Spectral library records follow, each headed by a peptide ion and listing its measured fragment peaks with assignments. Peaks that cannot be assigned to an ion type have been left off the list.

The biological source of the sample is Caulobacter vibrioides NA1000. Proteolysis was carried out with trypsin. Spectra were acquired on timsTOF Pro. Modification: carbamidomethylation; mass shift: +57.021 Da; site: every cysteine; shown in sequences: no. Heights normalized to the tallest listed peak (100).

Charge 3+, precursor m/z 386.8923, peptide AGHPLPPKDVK
226.155 6 PK internal
235.120 11 HP internal
238.126 6 a3
248.116 8 b3-18
266.125 36 b3
341.184 51 PKD internal
343.201 15 y3-18
344.178 6 y3-17
348.204 10 HPL internal
361.208 46 y3
363.177 41 b4
405.224 6 GHPL internal
438.234 55 PPKD internal
440.251 11 PKDV internal
448.267 19 a5
458.259 10 b5-18
471.294 12 y4-18
476.259 50 b5
489.308 20 y4
537.300 27 PPKDV internal
573.323 12 b6
586.361 19 y5
665.391 13 y6-18
683.407 100 y6
Confidence in the match: 99%

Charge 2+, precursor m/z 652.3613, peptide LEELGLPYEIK
215.137 13 a2
243.133 36 b2
300.155 6 ELG internal
354.164 6 b3-18
371.227 4 y3-18
372.176 42 b3
389.242 7 y3
390.166 19 PYE internal
429.201 5 EELG internal
457.266 6 a4
485.261 5 b4
503.249 8 LPYE internal
514.290 10 a5
542.284 16 b5
552.307 7 y4
649.354 100 y5
655.367 8 b6
762.440 18 y6
819.460 71 y7
932.541 32 y8
1061.593 36 y9
1172.612 4 y10-18
1190.628 11 y10
1303.709 9 parent
Confidence in the match: 99%

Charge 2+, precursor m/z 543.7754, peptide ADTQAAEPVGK
260.123 6 a3
288.119 16 b3
301.152 5 TQA internal
327.132 3 DTQ-18 internal
345.139 3 DTQ internal
382.242 3 y4-18
398.168 17 b4-18
400.256 64 y4
416.176 12 b4
469.200 4 b5-18
470.186 3 b5-17
487.216 13 b5
511.287 13 y5-18
529.296 9 y5
600.335 51 y6
653.364 3 y7-18
671.371 100 y7
687.295 3 b7
782.409 22 y8-17
799.428 14 y8
882.460 13 y9-18
900.477 6 y9
Confidence in the match: 99%

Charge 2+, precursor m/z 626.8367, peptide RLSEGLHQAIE
397.218 16 b7^2
452.731 1 b8-17^2
460.241 2 y4
544.798 1 b10-17^2
553.309 19 b10^2
580.268 1 y5-17
617.829 9 parent-18^2
639.345 2 b6-17
656.373 18 b6
765.438 2 a7
793.431 26 b7
921.490 64 b8
983.483 1 y9
992.527 90 b9
1252.666 100 parent
Confidence in the match: 99%

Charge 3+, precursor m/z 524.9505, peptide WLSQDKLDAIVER
272.172 32 a2
403.227 56 y3
472.282 13 y8^2
498.238 12 b4-17
516.315 28 y4
584.824 11 y10-18^2
587.348 100 y5
637.340 43 y11^2
637.844 63 y11^2 isotope
693.890 30 y12^2
702.375 71 y6
741.350 11 b6-17
815.462 98 y7
1058.597 13 y9
Confidence in the match: 99%